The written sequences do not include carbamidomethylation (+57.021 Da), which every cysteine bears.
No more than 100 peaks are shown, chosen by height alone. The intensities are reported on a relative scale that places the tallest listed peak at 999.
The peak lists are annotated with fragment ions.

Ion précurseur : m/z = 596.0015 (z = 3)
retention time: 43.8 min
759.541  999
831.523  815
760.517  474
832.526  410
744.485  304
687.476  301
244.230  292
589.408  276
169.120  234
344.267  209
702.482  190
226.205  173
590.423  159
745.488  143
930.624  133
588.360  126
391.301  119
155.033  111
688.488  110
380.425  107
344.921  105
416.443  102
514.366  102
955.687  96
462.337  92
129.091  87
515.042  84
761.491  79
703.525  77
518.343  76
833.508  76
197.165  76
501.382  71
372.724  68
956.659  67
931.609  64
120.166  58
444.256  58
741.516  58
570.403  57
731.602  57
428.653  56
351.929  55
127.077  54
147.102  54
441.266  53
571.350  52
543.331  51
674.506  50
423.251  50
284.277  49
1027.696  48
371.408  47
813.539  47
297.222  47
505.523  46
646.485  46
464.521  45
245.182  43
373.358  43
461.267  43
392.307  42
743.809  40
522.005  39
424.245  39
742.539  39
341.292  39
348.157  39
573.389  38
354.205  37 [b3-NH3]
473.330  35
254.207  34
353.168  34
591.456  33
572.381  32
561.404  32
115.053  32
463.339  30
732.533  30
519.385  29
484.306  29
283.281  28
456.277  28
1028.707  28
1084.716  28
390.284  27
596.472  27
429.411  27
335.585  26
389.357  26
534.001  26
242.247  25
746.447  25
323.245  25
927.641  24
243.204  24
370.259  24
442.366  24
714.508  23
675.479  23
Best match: KLEFALGPVSGPQAFPK (weak)

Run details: Sample details: run type: standard. The technique used to fragment the peptides was HCD. The peptides are synthetic standards.